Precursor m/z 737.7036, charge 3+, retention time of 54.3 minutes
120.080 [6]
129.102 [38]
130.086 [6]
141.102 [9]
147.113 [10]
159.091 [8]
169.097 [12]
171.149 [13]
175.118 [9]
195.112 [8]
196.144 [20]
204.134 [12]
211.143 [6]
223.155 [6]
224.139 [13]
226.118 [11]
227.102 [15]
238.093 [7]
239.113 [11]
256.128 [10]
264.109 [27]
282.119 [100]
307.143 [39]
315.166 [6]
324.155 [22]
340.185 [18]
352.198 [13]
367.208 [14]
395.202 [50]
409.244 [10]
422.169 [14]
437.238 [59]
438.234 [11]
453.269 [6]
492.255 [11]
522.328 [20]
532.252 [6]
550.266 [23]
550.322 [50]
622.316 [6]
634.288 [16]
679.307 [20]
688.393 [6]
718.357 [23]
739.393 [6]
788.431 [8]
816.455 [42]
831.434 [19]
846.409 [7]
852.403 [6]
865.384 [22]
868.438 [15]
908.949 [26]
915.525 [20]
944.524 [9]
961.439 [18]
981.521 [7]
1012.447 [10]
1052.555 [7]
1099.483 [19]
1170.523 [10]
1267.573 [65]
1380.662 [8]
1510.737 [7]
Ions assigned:
- 147.113: y(1) +K
- 307.143: y(2) +C(cam)
- 422.169: y(3) +D
- 550.266: y(4) +K
- 679.307: y(5) +E
- 865.384: y(6) +W
- 1012.447: y(7) +F
- 1099.483: y(8) +S
- 1170.523: y(9) +A
- 1267.573: y(10) +P
- 634.288: y(10)++
- 1380.662: y(11) +L
- 908.949: y(15)++
- 282.119: b(2) +(carb)-TH
- 395.202: b(3) +L
- 492.255: b(4) +P
- 718.357: b(6) +PE
- 831.434: b(7) +L
- 944.524: b(8) +L
- 129.102: y(1)-H2O
- 130.086: y(1)-NH3
- 532.252: y(4)-H2O
- 264.109: b(2)-H2O
- 367.208: a(3)
- 141.102: internal PA-CO
- 169.097: internal PA
- 195.112: internal PP
- 211.143: internal LP
- 227.102: internal PE
- 256.128: internal PAS
- 324.155: internal PPE
- 340.185: internal PEL
- 437.238: internal LPPE
- 453.269: internal PELL
- 550.322: internal PPELL
- 120.080: imm. F
- 159.091: imm. W
Leading candidate: (carb)-THLPPELLPASFWEKDC(cam)K
Conf.: 99%
Mods: carbamylation on the N-terminus and carbamidomethylation on C17; Calculated monoisotopic mass: 2210.0830 Da; Precursor mass error: +2.7 ppm; Matched intensity: 72%; Backbone bonds with an ion: 15 of 17; Source protein: Sulfotransferase 1E1 (SULT1E1, P49888); Protein positions: 106-123; Species: Homo sapiens

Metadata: The sample comes from Homo sapiens. The digestion used trypsin. Note that fragmentation was by HCD.